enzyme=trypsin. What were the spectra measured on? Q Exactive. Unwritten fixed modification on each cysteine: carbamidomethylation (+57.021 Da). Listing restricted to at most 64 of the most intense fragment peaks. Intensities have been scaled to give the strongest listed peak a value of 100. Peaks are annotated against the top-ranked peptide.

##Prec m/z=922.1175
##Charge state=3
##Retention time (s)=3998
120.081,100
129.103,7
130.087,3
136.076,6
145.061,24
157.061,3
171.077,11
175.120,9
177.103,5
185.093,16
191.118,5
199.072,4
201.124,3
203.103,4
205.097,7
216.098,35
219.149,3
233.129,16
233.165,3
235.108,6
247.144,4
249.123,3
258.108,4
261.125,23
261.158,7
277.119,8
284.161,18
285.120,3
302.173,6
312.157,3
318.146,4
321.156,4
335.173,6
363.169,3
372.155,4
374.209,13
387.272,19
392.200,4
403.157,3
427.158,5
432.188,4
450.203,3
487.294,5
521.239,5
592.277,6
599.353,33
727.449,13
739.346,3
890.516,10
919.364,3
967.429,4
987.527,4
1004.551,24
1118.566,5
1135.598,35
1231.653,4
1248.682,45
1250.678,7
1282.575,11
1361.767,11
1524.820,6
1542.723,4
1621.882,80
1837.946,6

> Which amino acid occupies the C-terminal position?
The residue is arginine (R).

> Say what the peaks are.
120.081,immonium F
136.076,immonium Y
145.061,b2
175.120,y1
177.103,internal GF-CO
205.097,internal GF
216.098,b3
233.129,internal PY-CO
235.108,internal FS
249.123,internal FE-CO
261.125,internal PY
277.119,internal FE
312.157,internal PDV
335.173,a4
363.169,b4
374.209,internal PYI
387.272,y3
432.188,b5-H2O
450.203,b5
487.294,internal PYIL
599.353,y5
727.449,y6
890.516,y7
987.527,y8-NH3
1004.551,y8
1118.566,y9-NH3
1135.598,y9
1231.653,y10-NH3
1248.682,y10
1361.767,y11
1524.820,y12
1621.882,y13
1837.946,y15

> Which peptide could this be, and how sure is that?
SGAFSSGGFESEPYILMNYKPDVIR
Certainty: 99%
Likely interfering peptide: TTVFLSDINNFAEMNK, charge 2, m/z 922.45; its peaks: b2 203.103, y2 261.158, b3 302.173, y3 392.200, y4 521.239, y5 592.277, y6 739.346, y8 967.429, y11 1282.575, y13 1542.723